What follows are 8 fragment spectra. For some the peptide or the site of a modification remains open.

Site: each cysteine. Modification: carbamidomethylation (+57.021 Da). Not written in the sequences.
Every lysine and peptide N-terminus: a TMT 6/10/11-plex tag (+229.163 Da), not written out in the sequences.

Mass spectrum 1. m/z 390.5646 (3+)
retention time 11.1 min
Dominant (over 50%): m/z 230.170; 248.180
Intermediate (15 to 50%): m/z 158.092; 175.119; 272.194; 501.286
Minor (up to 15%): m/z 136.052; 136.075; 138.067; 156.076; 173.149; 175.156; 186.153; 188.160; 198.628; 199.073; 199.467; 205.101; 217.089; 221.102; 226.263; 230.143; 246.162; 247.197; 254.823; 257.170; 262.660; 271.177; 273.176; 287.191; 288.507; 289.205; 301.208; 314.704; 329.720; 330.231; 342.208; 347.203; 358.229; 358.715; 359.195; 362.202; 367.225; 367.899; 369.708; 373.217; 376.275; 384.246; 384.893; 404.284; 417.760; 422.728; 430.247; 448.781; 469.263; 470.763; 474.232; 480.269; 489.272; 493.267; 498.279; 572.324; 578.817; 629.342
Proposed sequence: no peptide assigned

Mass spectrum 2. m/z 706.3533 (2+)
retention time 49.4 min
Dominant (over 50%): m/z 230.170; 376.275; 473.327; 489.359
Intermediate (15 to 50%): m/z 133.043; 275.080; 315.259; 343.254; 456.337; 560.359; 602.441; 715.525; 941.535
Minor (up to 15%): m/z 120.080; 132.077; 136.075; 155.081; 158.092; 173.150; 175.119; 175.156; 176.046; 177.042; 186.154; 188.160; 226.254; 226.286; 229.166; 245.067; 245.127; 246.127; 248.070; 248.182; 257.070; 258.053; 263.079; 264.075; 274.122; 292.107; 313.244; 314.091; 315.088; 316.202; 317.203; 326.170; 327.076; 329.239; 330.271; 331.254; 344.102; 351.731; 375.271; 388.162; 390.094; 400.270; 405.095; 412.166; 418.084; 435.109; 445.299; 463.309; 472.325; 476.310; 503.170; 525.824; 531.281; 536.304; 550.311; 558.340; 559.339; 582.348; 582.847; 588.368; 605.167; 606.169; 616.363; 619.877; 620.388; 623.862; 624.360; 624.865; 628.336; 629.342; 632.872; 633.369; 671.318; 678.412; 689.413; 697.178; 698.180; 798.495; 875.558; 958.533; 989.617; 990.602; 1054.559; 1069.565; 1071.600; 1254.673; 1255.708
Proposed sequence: none found

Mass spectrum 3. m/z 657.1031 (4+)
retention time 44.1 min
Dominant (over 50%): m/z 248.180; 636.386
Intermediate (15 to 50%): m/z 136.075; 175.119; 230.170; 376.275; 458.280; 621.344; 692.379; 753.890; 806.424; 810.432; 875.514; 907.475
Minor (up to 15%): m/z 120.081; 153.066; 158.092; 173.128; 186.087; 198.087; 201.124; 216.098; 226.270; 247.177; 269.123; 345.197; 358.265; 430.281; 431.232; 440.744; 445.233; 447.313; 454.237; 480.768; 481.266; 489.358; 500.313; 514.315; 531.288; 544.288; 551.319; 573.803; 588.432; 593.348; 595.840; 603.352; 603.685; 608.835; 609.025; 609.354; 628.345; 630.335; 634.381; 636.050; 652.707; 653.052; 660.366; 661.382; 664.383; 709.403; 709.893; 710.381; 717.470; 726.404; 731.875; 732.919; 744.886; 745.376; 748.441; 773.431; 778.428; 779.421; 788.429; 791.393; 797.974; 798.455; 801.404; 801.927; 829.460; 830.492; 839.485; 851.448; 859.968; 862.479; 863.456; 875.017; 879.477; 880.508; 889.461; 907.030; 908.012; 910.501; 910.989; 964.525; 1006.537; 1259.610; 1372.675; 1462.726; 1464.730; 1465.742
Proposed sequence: no reliable match

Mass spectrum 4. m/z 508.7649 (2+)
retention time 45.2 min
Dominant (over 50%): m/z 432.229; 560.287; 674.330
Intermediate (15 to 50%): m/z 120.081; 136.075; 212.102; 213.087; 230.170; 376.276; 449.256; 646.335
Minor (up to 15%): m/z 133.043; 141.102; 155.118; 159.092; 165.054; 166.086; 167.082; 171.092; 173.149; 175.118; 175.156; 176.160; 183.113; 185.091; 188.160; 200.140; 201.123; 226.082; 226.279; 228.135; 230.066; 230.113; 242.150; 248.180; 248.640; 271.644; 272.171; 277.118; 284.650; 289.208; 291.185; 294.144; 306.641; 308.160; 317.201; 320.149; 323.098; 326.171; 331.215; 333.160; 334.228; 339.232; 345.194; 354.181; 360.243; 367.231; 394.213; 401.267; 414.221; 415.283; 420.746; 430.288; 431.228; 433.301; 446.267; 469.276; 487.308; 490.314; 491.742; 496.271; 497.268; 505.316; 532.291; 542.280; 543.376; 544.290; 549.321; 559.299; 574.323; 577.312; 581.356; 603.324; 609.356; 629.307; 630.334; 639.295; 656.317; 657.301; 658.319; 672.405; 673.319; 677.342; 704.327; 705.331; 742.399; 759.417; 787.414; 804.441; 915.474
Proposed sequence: unknown

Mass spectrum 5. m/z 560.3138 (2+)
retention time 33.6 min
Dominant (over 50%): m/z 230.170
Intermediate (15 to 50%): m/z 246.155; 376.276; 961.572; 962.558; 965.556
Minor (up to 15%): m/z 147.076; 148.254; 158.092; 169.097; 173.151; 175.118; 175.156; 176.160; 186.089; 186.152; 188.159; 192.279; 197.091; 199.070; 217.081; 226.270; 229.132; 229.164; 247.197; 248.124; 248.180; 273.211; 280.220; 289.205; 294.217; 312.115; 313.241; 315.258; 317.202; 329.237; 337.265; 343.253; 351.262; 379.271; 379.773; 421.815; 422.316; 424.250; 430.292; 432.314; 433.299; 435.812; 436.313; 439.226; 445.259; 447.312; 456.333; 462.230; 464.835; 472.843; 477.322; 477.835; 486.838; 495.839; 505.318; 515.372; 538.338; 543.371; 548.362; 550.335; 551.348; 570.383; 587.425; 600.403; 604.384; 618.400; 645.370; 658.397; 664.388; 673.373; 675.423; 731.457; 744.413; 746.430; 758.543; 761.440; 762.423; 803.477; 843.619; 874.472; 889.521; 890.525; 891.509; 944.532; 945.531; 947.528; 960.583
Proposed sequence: LSLDTDAR
P(correct): 65%
Explained peaks: 158.09 y1-NH3 | 175.12 y1 | 229.13 y2-NH3 | 230.17 cleaved tag | 246.16 y2 | 315.26 a1 | 343.25 b1 | 430.29 b2 | 462.23 y4 | 515.37 a3 | 543.37 b3 | 658.40 b4 | 874.47 b6

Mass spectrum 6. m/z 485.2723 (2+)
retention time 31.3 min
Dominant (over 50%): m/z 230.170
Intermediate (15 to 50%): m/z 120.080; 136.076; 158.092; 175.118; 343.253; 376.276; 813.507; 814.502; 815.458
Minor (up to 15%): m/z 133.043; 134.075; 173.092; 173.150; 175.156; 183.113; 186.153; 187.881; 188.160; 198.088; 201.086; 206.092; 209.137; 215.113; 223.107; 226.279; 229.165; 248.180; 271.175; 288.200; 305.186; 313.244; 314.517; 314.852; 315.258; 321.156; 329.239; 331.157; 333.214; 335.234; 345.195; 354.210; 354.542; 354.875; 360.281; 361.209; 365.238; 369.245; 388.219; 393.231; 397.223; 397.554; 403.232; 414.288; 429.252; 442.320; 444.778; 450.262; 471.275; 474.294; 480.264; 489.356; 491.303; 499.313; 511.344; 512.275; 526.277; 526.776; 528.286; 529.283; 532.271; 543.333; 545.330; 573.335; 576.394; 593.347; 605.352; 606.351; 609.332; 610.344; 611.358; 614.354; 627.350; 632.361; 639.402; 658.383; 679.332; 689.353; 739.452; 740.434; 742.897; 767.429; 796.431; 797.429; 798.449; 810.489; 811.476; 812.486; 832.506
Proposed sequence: unassigned

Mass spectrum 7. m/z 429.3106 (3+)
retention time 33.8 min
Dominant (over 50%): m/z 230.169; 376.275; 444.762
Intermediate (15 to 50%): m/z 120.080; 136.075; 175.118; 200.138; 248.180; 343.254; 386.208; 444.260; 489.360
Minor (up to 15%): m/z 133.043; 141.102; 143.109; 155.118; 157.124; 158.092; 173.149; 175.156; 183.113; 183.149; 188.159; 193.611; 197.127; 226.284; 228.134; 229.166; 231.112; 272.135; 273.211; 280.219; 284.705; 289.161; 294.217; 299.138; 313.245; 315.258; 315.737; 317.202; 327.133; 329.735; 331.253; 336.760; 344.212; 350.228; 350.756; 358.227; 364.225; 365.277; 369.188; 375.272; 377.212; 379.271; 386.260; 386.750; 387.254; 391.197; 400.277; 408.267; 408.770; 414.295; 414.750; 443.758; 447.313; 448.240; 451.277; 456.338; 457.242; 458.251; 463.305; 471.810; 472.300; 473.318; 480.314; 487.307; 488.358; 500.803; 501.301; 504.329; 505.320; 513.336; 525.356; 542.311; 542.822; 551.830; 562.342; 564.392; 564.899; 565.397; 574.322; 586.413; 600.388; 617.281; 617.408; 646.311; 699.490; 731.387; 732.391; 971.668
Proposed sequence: no reliable match

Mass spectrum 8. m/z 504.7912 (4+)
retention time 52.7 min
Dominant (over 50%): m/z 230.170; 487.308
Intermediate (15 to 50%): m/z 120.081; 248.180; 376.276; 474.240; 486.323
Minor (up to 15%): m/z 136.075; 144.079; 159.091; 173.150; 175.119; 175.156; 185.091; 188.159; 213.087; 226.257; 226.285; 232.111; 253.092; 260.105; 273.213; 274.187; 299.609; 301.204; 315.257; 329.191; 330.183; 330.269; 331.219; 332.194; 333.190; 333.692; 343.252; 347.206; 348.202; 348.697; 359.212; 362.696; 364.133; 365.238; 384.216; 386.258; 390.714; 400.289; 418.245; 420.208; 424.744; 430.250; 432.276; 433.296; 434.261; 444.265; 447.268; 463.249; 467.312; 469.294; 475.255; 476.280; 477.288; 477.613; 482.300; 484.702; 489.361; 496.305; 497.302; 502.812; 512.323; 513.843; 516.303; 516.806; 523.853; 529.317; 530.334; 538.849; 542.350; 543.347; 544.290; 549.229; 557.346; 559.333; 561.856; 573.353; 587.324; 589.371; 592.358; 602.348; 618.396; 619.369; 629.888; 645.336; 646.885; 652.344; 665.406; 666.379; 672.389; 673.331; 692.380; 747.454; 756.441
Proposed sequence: no peptide assigned

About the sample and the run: The sample material stems from Homo sapiens. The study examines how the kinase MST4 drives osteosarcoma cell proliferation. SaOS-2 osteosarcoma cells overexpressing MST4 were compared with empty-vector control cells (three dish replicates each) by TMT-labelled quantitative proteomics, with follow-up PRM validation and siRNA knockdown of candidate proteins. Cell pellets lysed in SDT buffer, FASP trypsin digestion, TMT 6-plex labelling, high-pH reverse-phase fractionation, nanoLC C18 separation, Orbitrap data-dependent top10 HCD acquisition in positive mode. Digest: trypsin. Precursors were fragmented using HCD; instrument: Orbitrap Fusion.